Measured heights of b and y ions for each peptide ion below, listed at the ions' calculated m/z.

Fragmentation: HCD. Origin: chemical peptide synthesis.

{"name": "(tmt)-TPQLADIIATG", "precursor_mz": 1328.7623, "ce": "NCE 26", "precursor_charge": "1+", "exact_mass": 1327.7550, "masses": [331.218, 556.329, 669.413, 740.450, 855.477, 968.561, 998.552, 1081.646, 1152.683, 1253.730], "heights": [130, 70, 180, 250, 819, 769, 290, 999, 619, 430], "ann": ["b1", "b3", "b4", "b5", "b6", "b7", "y10", "b8", "b9", "b10"]}

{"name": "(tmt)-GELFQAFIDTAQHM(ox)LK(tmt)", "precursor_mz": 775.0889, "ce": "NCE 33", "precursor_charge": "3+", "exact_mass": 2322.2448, "masses": [376.276, 387.231, 416.234, 486.779, 489.360, 529.318, 537.302, 594.816, 636.395, 651.358, 676.387, 773.454, 804.445, 844.436, 875.482, 901.513, 972.550, 1022.551, 1073.598, 1135.635, 1188.624, 1250.662, 1351.710, 1422.747, 1550.805], "heights": [529, 330, 190, 60, 659, 380, 250, 40, 410, 40, 500, 300, 579, 200, 999, 110, 40, 699, 40, 190, 60, 450, 60, 110, 190], "ann": ["y1", "y4++", "b2", "y6++", "y2", "b3", "y7++", "y8++", "y3", "y9++", "b4", "y4", "b5", "b13++", "b6", "y5", "y6", "b7", "y7", "b8", "y8", "b9", "b10", "b11", "b12"]}

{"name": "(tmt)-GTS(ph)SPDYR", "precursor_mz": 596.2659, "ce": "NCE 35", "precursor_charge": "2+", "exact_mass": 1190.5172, "masses": [175.119, 287.192, 338.182, 388.239, 550.262, 637.294, 854.349], "heights": [70, 20, 999, 30, 30, 60, 90], "ann": ["y1", "b1", "y2", "b2", "y4", "y5", "b6"]}

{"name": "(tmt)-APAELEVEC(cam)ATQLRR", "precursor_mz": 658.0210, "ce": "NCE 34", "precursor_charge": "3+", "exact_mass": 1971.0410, "masses": [166.114, 175.119, 222.656, 286.685, 301.207, 331.220, 337.209, 372.727, 398.260, 444.304, 452.743, 469.297, 517.264, 566.798, 572.363, 598.340, 631.320, 673.410, 687.862, 711.424, 744.448, 752.383, 787.901, 836.428, 840.466, 899.472, 904.478, 939.535, 1033.521, 1068.578], "heights": [10, 849, 20, 40, 879, 40, 70, 80, 30, 60, 659, 170, 80, 629, 40, 999, 80, 70, 410, 450, 50, 60, 50, 909, 789, 380, 70, 140, 40, 150], "ann": ["y2++", "y1", "y3++", "y4++", "b1", "y2", "y5++", "y6++", "b2", "y3", "y7++", "b3", "y8++", "y9++", "y4", "b4", "y10++", "y5", "y11++", "b5", "y6", "y12++", "y13++", "y14++", "b6", "b14++", "y7", "b7", "y8", "b8"]}

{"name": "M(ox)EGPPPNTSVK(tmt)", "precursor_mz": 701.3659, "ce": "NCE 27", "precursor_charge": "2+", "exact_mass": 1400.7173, "masses": [277.085, 334.107, 376.276, 431.159, 437.763, 475.344, 486.290, 528.212, 534.816, 562.376, 563.327, 627.848, 663.424, 739.308, 777.467, 840.356, 874.520, 971.572, 1026.456, 1068.625, 1125.646], "heights": [130, 110, 120, 30, 20, 40, 160, 30, 999, 120, 500, 20, 90, 30, 20, 10, 140, 220, 10, 120, 40], "ann": ["b2", "b3", "y1", "b4", "y6++", "y2", "y7++", "b5", "y8++", "y3", "y9++", "y10++", "y4", "b7", "y5", "b8", "y6", "y7", "b10", "y8", "y9"]}

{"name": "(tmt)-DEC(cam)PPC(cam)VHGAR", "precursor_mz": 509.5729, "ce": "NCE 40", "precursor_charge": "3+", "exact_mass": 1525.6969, "masses": [175.119, 220.622, 246.156, 303.178, 345.197, 398.698, 440.236, 447.224, 474.240, 539.305, 634.270, 699.336, 796.388, 893.441, 988.407], "heights": [689, 150, 50, 190, 340, 80, 390, 150, 699, 310, 999, 300, 410, 80, 50], "ann": ["y1", "y4++", "y2", "y3", "b1", "y7++", "y4", "y8++", "b2", "y5", "b3", "y6", "y7", "y8", "b6"]}

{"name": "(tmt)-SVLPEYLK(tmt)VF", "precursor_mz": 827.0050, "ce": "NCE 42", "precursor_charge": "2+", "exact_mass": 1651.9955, "masses": [317.202, 416.271, 529.355, 622.413, 626.407, 694.931, 735.497, 744.466, 755.450, 898.560, 918.513, 1027.603, 1031.597, 1124.655, 1237.739], "heights": [959, 999, 619, 170, 10, 50, 70, 10, 140, 70, 90, 20, 30, 100, 20], "ann": ["b1", "b2", "b3", "y3", "b4", "b8++", "y4", "b9++", "b5", "y5", "b6", "y6", "b7", "y7", "y8"]}

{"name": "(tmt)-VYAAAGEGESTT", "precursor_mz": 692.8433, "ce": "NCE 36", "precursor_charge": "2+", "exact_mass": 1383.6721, "masses": [120.066, 221.113, 308.145, 329.239, 492.302, 563.339, 634.376, 705.413, 762.435, 891.477, 948.499, 1077.541, 1164.573], "heights": [90, 180, 30, 350, 310, 509, 999, 839, 659, 599, 390, 350, 50], "ann": ["y1", "y2", "y3", "b1", "b2", "b3", "b4", "b5", "b6", "b7", "b8", "b9", "b10"]}

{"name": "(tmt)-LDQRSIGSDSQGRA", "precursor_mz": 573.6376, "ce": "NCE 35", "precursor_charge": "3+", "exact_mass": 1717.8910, "masses": [303.178, 343.254, 371.724, 415.240, 458.281, 518.268, 543.809, 586.340, 601.322, 631.316, 633.295, 644.838, 708.868, 720.327, 737.378, 777.349, 890.433, 977.465], "heights": [46, 58, 93, 35, 999, 337, 23, 46, 360, 720, 35, 46, 70, 58, 70, 186, 46, 70], "ann": ["y3", "b1", "b4++", "b5++", "b2", "y5", "b8++", "b3", "b9++", "y12++", "y6", "b10++", "b11++", "y7", "b12++", "y8", "y9", "y10"]}

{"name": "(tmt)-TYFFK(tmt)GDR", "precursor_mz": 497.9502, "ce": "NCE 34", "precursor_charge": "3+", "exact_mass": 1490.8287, "masses": [175.119, 331.218, 347.167, 352.716, 426.250, 494.281, 499.785, 573.342, 581.316, 601.852, 641.350, 659.366, 788.418, 851.494, 1161.625], "heights": [699, 80, 30, 30, 20, 160, 60, 230, 140, 70, 130, 999, 20, 10, 30], "ann": ["y1", "b1", "y3", "y4++", "y5++", "b2", "y6++", "b5++", "y7++", "b6++", "b3", "b7++", "b4", "y5", "y7"]}

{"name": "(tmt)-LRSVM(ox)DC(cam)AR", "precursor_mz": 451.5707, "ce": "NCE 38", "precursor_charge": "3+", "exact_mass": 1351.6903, "masses": [175.119, 246.156, 250.181, 293.697, 334.628, 343.254, 406.187, 416.749, 474.263, 521.214, 554.278, 589.797, 668.249], "heights": [684, 123, 329, 150, 14, 137, 999, 55, 274, 506, 123, 55, 123], "ann": ["y1", "y2", "b2++", "b3++", "y5++", "b1", "y3", "b5++", "b6++", "y4", "b7++", "b8++", "y5"]}

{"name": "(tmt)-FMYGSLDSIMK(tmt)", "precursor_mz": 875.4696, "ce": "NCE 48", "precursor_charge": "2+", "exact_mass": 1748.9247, "masses": [376.276, 377.239, 507.316, 508.279, 620.400, 671.342, 707.432, 728.364, 815.396, 822.459, 928.480, 1043.507, 1130.539], "heights": [420, 999, 280, 450, 50, 170, 110, 170, 150, 30, 30, 140, 50], "ann": ["y1", "b1", "y2", "b2", "y3", "b3", "y4", "b4", "b5", "y5", "b6", "b7", "b8"]}